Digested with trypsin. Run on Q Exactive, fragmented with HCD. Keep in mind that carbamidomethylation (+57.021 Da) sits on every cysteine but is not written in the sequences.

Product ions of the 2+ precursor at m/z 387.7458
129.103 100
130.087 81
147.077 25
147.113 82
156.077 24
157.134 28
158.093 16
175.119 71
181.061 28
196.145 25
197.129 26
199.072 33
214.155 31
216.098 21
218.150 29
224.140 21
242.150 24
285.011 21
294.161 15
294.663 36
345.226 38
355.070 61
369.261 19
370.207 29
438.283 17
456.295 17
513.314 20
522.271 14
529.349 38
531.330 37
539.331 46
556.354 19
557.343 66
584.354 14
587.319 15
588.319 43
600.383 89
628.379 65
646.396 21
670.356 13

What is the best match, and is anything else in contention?
RVISTAK
P(correct): 0.95

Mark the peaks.
y1 147.11
y2 218.15
b3 369.26
b4 456.30
b5 557.34
b6 628.38
y1-18 129.10
y1-17 130.09
b4-18 438.28
b5-18 539.33
a5 529.35
a6 600.38